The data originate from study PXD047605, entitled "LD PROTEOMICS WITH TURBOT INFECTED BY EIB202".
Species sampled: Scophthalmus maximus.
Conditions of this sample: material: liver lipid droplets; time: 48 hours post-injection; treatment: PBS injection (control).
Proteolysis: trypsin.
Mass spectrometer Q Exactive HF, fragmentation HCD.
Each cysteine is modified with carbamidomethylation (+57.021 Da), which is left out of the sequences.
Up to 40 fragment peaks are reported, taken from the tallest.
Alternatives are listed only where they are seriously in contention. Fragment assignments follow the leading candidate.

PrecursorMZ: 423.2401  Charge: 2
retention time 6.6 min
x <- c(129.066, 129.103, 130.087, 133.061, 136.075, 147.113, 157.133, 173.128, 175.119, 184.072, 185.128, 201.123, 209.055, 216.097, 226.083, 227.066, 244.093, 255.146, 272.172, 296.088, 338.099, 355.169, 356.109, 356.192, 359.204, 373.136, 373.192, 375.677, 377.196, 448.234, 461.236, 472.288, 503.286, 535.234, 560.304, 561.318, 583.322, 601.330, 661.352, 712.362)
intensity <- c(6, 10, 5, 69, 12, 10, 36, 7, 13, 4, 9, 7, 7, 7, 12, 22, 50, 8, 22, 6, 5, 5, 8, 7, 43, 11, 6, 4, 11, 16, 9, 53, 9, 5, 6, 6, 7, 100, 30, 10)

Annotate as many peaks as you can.
147.113	y1 +K
461.236	y4 +EQG
560.304	y5 +V
661.352	y6 +T
185.128	b2 +AI
129.103	y1-H2O
130.087	y1-NH3
157.133	a2

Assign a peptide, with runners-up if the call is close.
AITVEQGK [98%]

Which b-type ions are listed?
b2.

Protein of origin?
Methylmalonate-semialdehyde/malonate-semialdehyde dehydrogenase [acylating], mitochondrial (ALDH6A1, A0A8D2ZRA8), residues 128 to 135; number of other genes with the same peptide: 2.

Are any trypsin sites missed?
No site was missed.

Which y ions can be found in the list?
y1, y4, y5 and y6.